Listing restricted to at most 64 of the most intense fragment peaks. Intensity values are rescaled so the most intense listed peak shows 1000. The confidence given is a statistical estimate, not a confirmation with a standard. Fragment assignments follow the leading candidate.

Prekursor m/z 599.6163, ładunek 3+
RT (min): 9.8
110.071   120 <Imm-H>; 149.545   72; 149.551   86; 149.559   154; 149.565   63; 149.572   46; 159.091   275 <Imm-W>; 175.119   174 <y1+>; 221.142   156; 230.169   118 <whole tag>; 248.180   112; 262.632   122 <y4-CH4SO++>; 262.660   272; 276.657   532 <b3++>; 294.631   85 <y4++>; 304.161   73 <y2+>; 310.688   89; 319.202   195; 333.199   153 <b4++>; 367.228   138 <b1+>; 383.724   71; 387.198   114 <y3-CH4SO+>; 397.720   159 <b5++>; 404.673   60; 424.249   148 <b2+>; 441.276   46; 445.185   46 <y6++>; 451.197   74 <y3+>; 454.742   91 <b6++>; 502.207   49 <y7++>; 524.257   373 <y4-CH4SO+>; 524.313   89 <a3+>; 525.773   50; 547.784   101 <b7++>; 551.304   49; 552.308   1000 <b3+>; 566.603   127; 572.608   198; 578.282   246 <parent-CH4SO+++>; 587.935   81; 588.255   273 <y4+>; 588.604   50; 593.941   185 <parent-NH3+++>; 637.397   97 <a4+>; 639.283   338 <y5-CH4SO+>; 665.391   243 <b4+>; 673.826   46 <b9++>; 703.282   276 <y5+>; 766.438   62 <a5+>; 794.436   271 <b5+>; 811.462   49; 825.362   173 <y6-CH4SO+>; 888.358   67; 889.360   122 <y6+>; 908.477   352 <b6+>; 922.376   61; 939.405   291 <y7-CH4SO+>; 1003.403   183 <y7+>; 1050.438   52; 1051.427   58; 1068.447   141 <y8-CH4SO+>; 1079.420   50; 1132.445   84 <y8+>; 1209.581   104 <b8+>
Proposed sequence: [TMT6plex]-HGQIENWDHM[Oxidation]ER - 99%
Molecular formula: C73[13C]4H114N23[15N]O24S
Theoretical neutral mass: 1795.8263 Da
Precursor mass error: +0.4 ppm
Share of listed intensity explained: 76%
From protein: Actin-related protein 3 (CTHT_0004610, G0RXX3)
Neutral mass: 1795.827 Da

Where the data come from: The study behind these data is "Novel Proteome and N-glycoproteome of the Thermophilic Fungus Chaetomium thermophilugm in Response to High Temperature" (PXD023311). The sample was taken from Thermochaetoides thermophila. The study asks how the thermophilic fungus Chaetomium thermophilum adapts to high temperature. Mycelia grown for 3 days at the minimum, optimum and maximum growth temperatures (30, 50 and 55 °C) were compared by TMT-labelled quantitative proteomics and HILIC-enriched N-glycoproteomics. Sample conditions: strain: CGMCC 3.17990; material: mycelium; medium: CCM medium; time: 3 days growth; temperature: 30, 50 and 55 °C mixed in one TMT set; fraction: 3. Digestion of the proteins employed trypsin. The spectra come from Q Exactive Plus, and fragmentation was by HCD.